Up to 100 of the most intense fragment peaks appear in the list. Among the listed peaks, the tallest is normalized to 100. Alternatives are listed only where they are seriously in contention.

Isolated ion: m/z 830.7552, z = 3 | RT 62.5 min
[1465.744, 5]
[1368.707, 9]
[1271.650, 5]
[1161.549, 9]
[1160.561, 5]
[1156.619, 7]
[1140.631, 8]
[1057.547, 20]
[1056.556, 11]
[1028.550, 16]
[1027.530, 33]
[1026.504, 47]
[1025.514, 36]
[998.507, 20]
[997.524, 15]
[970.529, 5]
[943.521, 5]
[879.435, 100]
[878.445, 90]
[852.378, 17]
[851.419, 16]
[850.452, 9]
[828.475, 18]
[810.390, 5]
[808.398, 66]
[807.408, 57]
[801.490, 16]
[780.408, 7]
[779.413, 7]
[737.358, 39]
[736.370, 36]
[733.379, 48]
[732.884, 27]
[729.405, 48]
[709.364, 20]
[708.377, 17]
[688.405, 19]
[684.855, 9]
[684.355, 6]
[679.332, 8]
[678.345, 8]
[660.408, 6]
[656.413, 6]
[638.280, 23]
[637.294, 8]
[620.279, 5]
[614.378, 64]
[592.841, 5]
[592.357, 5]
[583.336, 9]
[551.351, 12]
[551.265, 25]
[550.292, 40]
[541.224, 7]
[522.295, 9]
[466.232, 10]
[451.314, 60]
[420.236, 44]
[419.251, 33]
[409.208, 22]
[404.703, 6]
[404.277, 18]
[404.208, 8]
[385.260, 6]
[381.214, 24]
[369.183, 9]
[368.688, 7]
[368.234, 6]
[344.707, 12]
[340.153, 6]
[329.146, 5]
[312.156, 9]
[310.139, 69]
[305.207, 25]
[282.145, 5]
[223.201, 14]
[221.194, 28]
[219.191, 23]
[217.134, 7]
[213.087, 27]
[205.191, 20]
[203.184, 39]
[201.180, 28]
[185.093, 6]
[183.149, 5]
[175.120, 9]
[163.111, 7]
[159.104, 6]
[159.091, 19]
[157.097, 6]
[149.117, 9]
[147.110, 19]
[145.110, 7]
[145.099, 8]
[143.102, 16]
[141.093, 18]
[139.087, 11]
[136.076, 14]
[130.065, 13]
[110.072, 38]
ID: (itraq8)-NMWAAFPPDVGGN(deam)VDYK(itraq8)
How sure: probable, 95%
Explained intensity: 41%
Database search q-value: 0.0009
What each peak is: 136.076 [imm. Y] | 159.091 [imm. W] | 310.139 [int(PPD)] | 312.156 [int(PDV)] | 329.146 [int(DVGG)] | 409.208 [int(PPDV)] | 419.251 [b1] | 451.314 [y1] | 466.232 [int(PPDVG)] | 522.295 [a2] | 541.224 [int(PDVGGN(deam))] | 550.292 [b2] | 614.378 [y2] | 684.855 [y10^2] | 708.377 [a3] | 729.405 [y3] | 733.379 [y11^2] | 736.370 [b3] | 779.413 [a4] | 807.408 [b4] | 828.475 [y4] | 850.452 [a5] | 878.445 [b5] | 943.521 [y5] | 997.524 [a6] | 1025.514 [b6] | 1057.547 [y7] | 1156.619 [y8] | 1271.650 [y9] | 1368.707 [y10] | 1465.744 [y11]

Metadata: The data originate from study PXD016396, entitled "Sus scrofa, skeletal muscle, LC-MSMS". The sample analysed here came from Sus scrofa domesticus. Conditions of this sample: run type: fraction series; strain: Duroc x Landrace x Large White crossbred; material: longissimus dorsi skeletal muscle; multiplexed diets: control (1.31% lysine), lysine deficiency (0.83% lysine), lysine rescue, pooled reference; fraction: 14. The digest was prepared with trypsin. Which instrument and fragmentation? Orbitrap Fusion and HCD.